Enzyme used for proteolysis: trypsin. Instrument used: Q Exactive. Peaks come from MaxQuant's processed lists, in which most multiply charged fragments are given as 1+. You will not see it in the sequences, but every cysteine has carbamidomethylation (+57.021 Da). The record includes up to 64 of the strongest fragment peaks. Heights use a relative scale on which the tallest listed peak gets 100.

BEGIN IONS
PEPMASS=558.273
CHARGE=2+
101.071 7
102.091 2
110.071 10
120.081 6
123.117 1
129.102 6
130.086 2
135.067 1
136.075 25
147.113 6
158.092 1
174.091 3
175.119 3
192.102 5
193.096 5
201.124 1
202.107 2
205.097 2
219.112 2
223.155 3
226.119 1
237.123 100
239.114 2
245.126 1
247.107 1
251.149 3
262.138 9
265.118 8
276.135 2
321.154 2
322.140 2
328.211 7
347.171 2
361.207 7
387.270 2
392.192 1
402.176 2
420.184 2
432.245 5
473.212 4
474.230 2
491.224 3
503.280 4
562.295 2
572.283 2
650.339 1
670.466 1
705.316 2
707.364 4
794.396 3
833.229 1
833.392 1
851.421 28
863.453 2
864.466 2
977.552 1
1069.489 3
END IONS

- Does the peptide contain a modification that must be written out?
  None to report.

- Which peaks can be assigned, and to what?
  237.123: a2 | 851.421: y9 | 136.075: imm Y | 262.138: y2 | 265.118: b2 | 361.207: y3 | 147.113: y1 | 129.102: y1-H2O | 120.081: imm F | 432.245: y4 | 707.364: y7 | 794.396: y8 | 276.135: AFG internal | 130.086: y1-NH3 | 219.112: AF internal | 322.140: b3 | 347.171: AFGA internal | 205.097: FG internal | 247.107: b2-H2O

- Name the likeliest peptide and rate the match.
  1. TYGSAFGAVDK (99%)

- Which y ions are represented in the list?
  y1, y2, y3, y4, y7, y8 and y9.